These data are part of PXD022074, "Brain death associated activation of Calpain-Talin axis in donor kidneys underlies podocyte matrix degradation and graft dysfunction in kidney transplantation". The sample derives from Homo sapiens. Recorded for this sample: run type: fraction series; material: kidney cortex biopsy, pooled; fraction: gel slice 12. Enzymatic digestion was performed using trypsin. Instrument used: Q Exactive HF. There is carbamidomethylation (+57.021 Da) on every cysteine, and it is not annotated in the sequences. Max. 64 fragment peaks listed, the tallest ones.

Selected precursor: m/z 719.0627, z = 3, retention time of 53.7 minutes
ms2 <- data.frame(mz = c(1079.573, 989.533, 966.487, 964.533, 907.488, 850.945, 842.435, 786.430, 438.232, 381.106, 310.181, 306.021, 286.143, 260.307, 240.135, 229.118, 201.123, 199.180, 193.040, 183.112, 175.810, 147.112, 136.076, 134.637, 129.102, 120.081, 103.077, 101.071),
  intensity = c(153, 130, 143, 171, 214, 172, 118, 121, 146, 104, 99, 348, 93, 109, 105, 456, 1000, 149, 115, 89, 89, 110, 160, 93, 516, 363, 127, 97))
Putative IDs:
  EVLLEVQKHLDLSNVAGYK 0.99
Elemental formula: C97H159N25O30
Calculated mass: 2154.1685 Da
Share of listed intensity explained: 61%
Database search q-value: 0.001
From protein: Protein kinase C and casein kinase substrate in neurons protein 2 (PACSIN2, Q9UNF0)
Protein positions: 246-264
Organism: Homo sapiens
Observed mass: 2154.166 Da
Annotated peaks:
101.071 immonium Q
129.102 y1-H2O
136.076 immonium Y
147.112 y1
201.123 a2
229.118 b2
438.232 y4
786.430 y14(2+)
842.435 y15-NH3(2+)
850.945 y15(2+)
907.488 y16(2+)
966.487 y9
1079.573 y10